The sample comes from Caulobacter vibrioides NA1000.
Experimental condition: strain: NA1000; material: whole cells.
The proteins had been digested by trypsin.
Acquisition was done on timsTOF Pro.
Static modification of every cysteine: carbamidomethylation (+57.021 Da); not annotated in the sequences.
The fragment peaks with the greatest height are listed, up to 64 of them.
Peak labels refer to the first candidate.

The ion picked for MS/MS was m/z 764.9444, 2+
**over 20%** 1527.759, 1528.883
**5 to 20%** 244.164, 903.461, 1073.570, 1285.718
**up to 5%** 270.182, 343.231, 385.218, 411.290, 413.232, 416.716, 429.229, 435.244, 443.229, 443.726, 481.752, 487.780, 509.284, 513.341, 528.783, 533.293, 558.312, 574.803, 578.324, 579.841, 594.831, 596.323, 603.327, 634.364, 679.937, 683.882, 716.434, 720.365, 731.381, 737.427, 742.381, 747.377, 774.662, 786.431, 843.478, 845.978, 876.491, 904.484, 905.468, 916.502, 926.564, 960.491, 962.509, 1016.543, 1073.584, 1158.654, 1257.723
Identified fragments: 1528.88 prec+ | 244.16 y2+ | 903.46 b9+ | 1285.72 b13+ | 1073.57 b11+ | 513.34 y5+ | 1257.72 a13+ | 443.73 b9-NH3++ | 416.72 b8++ | 343.23 y3+ | 603.33 b5+ | 528.78 b11-NH3++ | 385.22 b3+ | 443.23 b9-H2O++ | 634.36 b13-H2O++ | 926.56 y10+ | 1016.54 b10+ | 731.38 b7+
Peptide candidates:
- LRDFAAGTAIGIVPK	high
Explained intensity: 67%; Cleavages seen: 9 of 14; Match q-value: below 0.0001; Protein: TVP38/TMEM64 family membrane protein (CCNA_01607, A0A0H3C8D5); Precursor neutral mass: 1527.874 Da